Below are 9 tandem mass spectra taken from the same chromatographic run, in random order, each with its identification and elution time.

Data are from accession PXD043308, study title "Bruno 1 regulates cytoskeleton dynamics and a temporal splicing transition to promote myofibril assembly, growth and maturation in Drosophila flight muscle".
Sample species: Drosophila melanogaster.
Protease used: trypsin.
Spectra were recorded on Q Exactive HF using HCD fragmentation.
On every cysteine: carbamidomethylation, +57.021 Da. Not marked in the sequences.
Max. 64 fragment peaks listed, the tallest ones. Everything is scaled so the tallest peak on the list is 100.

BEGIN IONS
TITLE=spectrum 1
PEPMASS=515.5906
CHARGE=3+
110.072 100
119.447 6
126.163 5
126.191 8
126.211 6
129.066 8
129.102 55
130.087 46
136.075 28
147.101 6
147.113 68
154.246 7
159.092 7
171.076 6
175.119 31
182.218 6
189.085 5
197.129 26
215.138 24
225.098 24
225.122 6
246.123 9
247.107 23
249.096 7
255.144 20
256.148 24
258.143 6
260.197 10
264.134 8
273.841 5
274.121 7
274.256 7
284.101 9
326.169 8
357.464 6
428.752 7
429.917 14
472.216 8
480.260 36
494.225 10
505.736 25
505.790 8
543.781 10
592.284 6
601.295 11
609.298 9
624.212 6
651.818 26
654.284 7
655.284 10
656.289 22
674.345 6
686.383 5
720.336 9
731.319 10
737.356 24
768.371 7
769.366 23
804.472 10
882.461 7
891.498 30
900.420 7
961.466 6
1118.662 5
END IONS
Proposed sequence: ELTDDDAVRPASQK
P(correct): 99%
Peak labels:
ion	m/z
y(1)-H2O	129.102
y(1)-NH3	130.087
y(1)	147.113
a(2)	215.138
b(2)-H2O	225.122
y(2)-NH3	258.143
b(3)-H2O	326.169
y(8)++	428.752
y(10)++	543.781
b(11)++	592.284
y(11)++	601.295
y(12)++	651.818
Probably mixed in: QYQEGTFR (2+), giving y(1) 175.119, y(4) 480.260, y(5) 609.298, y(6) 737.356, y(7) 900.420
Retention time: 35.2 min

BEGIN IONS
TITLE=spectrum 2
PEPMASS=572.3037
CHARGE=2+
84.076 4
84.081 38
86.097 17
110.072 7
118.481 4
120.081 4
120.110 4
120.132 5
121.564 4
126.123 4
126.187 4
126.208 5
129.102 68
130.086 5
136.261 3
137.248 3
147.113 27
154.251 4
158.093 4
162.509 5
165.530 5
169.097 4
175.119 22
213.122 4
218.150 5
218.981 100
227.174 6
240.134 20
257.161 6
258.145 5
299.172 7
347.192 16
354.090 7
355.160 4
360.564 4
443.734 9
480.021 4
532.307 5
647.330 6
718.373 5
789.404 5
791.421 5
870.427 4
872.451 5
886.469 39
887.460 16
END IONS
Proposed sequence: KEPAADASGAVK
P(correct): 99%
Peak labels:
ion	m/z
K-NH3 immonium	84.081
y(1)-H2O	129.102
y(1)-NH3	130.086
y(1)	147.113
b(2)-H2O	240.134
b(2)	258.145
int PAAD	355.160
y(10)++	443.734
y(6)	532.307
y(7)	647.330
y(8)	718.373
y(9)	789.404
y(10)	886.469
Retention time: 20.1 min

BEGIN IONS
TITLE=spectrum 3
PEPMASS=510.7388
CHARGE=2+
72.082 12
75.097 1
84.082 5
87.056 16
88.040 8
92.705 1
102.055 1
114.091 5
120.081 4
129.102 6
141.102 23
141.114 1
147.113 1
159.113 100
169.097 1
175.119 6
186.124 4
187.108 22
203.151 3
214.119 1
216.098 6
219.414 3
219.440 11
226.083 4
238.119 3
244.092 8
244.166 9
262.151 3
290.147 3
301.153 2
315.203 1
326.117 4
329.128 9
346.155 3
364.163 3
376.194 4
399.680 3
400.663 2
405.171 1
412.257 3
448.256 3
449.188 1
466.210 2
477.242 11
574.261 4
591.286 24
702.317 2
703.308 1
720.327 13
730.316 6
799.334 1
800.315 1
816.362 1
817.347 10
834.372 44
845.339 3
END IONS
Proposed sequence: SVNENTNSR
P(correct): 99%
Peak labels:
ion	m/z
V immonium	72.082
N immonium	87.056
E immonium	102.055
a(2)	159.113
b(2)-H2O	169.097
y(1)	175.119
int VN-CO	186.124
b(2)	187.108
int VN	214.119
int NT	216.098
int NE-H2O	226.083
int NE	244.092
y(2)	262.151
b(3)	301.153
y(3)	376.194
y(4)	477.242
y(5)-NH3	574.261
y(5)	591.286
y(6)-H2O	702.317
y(6)-NH3	703.308
y(6)	720.327
y(7)-H2O	816.362
y(7)-NH3	817.347
y(7)	834.372
Retention time: 16.3 min

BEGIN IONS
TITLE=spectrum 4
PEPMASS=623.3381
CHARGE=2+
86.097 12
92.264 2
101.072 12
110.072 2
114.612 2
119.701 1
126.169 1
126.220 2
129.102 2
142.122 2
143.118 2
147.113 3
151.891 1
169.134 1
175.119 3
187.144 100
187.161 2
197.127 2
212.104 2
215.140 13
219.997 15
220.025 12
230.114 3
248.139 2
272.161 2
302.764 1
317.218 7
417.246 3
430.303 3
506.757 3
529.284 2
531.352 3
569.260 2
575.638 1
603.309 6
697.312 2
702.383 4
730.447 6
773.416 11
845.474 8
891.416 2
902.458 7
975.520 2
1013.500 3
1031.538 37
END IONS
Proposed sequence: TIGEDAQTIGIK
P(correct): 99%
Peak labels:
ion	m/z
L/I immonium	86.097
Q immonium	101.072
y(1)-H2O	129.102
y(1)	147.113
a(2)	187.144
b(2)-H2O	197.127
int QT-H2O	212.104
b(2)	215.140
int QT	230.114
b(3)	272.161
y(3)	317.218
y(4)	430.303
y(5)	531.352
b(6)-H2O	569.260
b(7)-H2O	697.312
y(7)	730.447
y(8)	845.474
y(10)	1031.538
Probably mixed in: LTQEAVADLER (2+), giving y(1) 175.119, y(3) 417.246, y(5) 603.309, y(6) 702.383, y(7) 773.416, y(8) 902.458
Retention time: 47.6 min

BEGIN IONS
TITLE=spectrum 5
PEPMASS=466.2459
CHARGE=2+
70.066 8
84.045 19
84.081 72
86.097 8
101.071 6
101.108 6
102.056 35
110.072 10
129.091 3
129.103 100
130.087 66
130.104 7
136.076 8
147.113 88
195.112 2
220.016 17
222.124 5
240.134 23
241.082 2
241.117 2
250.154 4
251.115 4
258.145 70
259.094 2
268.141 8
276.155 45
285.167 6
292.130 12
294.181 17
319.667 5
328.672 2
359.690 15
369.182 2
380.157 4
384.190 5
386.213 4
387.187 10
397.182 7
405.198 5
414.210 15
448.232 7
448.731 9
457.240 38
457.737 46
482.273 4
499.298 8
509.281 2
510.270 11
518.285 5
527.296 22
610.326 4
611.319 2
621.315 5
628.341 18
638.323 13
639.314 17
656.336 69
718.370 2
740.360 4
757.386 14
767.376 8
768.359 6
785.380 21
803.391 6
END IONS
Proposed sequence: QREIEEK
P(correct): 99%
Peak labels:
ion	m/z
E-H2O immonium	84.045
K-NH3 immonium	84.081
L/I immonium	86.097
a(1)	101.071
K immonium	101.108
E immonium	102.056
y(1)-H2O	129.103
y(1)-NH3	130.087
y(1)	147.113
int EE-H2O	241.082
y(2)-H2O	258.145
int EE	259.094
b(2)-NH3	268.141
y(2)	276.155
b(2)	285.167
b(5)-H2O++	319.667
b(5)++	328.672
b(6)-H2O++	384.190
a(3)	386.213
y(3)-H2O	387.187
b(3)-NH3	397.182
y(3)	405.198
b(3)	414.210
p-H2O++	457.240
p-NH3++	457.737
a(4)	499.298
b(4)-H2O	509.281
b(4)-NH3	510.270
y(4)	518.285
b(4)	527.296
a(5)	628.341
b(5)-H2O	638.323
b(5)-NH3	639.314
b(5)	656.336
a(6)	757.386
b(6)-H2O	767.376
b(6)-NH3	768.359
b(6)	785.380
Retention time: 16.3 min

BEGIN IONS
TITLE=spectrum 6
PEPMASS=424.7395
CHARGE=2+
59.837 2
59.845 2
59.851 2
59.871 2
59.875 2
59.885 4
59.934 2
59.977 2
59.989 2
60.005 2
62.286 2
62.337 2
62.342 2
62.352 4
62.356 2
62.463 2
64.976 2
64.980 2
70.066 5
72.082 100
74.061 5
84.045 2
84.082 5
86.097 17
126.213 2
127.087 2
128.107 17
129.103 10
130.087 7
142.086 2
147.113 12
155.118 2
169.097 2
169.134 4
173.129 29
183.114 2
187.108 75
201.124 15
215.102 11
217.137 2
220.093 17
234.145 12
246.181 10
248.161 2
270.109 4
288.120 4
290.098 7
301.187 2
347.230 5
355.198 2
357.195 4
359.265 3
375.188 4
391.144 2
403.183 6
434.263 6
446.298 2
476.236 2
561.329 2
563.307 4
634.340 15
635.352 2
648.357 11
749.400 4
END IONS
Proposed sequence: VTSSDIVK
P(correct): 99%
Peak labels:
ion	m/z
V immonium	72.082
T immonium	74.061
K-NH3 immonium	84.082
L/I immonium	86.097
y(1)-H2O	129.103
y(1)-NH3	130.087
y(1)	147.113
a(2)	173.129
b(2)-H2O	183.114
b(2)	201.124
y(2)	246.181
int SSD	290.098
y(3)	359.265
b(4)	375.188
int TSSD	391.144
int SSDI	403.183
y(5)	561.329
y(6)	648.357
y(7)	749.400
Probably mixed in: DVAESISK (2+), giving b(2) 215.102, y(2) 234.145, y(3) 347.230, y(4) 434.263, y(5) 563.307, y(6) 634.340
Retention time: 32.0 min

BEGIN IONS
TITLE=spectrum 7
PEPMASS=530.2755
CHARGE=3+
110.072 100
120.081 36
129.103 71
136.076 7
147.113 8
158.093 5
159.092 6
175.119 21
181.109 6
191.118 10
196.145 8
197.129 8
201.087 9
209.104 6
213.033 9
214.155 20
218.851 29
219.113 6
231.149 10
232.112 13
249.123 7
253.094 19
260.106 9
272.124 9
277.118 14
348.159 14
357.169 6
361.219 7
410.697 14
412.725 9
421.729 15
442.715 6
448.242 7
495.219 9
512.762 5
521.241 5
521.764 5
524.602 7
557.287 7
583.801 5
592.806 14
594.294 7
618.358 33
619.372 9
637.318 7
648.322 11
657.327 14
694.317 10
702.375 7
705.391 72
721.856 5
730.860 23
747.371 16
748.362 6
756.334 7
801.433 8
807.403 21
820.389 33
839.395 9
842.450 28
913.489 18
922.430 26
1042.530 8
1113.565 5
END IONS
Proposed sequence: KFEAAEAHSSGLVSR
P(correct): 99%
Peak labels:
ion	m/z
H immonium	110.072
F immonium	120.081
y(1)-NH3	158.093
y(1)	175.119
int AH-CO	181.109
int EA	201.087
int AH	209.104
int FE-CO	249.123
int EAA	272.124
int FE	277.118
y(3)	361.219
y(8)-H2O++	412.725
y(8)++	421.729
b(8)++	442.715
y(9)-H2O++	448.242
y(10)-H2O++	512.762
b(10)-NH3++	521.241
y(10)++	521.764
p-NH3+++	524.602
y(11)++	557.287
y(12)-H2O++	583.801
y(12)++	592.806
y(6)	618.358
y(13)-H2O++	648.322
y(13)++	657.327
y(7)	705.391
y(14)-H2O++	721.856
y(14)++	730.860
b(7)	747.371
y(8)	842.450
y(9)	913.489
y(10)	1042.530
y(11)	1113.565
Retention time: 36.9 min

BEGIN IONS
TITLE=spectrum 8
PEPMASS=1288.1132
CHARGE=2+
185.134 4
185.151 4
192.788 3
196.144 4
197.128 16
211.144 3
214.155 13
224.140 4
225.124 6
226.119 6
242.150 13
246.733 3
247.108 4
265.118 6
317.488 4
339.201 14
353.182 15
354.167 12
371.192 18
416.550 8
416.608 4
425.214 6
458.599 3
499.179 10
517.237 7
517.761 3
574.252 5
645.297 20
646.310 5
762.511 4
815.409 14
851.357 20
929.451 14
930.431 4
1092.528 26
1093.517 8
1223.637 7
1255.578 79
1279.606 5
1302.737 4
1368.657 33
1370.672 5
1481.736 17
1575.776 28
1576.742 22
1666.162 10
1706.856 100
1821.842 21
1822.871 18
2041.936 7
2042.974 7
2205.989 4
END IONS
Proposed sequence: QIEYGYDPQLIYYNGIGYSYR
P(correct): 99%
Peak labels:
ion	m/z
a(2)	214.155
b(2)-H2O	224.140
b(2)-NH3	225.124
int PQ	226.119
b(2)	242.150
int PQL	339.201
b(3)-H2O	353.182
b(3)-NH3	354.167
b(3)	371.192
y(3)	425.214
int YGYD	499.179
b(4)-NH3	517.237
b(5)-NH3	574.252
y(5)	645.297
y(7)	815.409
b(7)-H2O	851.357
y(8)	929.451
y(9)	1092.528
y(10)	1255.578
p-NH3++	1279.606
y(11)	1368.657
y(12)	1481.736
y(14)	1706.856
y(17)	2041.936
Retention time: 69.5 min

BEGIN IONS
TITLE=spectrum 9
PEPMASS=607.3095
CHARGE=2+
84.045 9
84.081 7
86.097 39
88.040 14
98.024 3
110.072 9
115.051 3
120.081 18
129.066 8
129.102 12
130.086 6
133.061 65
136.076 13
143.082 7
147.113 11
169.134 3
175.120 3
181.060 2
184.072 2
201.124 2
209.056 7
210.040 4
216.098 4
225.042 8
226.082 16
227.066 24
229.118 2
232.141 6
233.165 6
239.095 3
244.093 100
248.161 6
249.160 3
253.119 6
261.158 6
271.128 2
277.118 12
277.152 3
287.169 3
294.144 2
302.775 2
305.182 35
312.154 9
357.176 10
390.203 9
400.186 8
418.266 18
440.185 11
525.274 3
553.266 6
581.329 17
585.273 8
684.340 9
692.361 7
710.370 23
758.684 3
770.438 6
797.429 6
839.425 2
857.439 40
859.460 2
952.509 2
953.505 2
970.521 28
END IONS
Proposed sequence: DQLFEYIGTK
P(correct): 99%
Peak labels:
ion	m/z
E-H2O immonium	84.045
K-NH3 immonium	84.081
L/I immonium	86.097
a(1)	88.040
F immonium	120.081
y(1)-H2O	129.102
y(1)-NH3	130.086
Y immonium	136.076
y(1)	147.113
a(2)	216.098
b(2)-H2O	226.082
b(2)-NH3	227.066
int LF-CO	233.165
b(2)	244.093
y(2)	248.161
int YI-CO	249.160
int LF	261.158
int FE	277.118
int YI	277.152
y(3)-H2O	287.169
y(3)	305.182
b(3)	357.176
int LFE	390.203
y(4)	418.266
int LFEY	553.266
y(5)	581.329
y(6)-H2O	692.361
y(6)	710.370
y(7)-H2O	839.425
y(7)	857.439
y(8)-H2O	952.509
y(8)-NH3	953.505
y(8)	970.521
Retention time: 59.2 min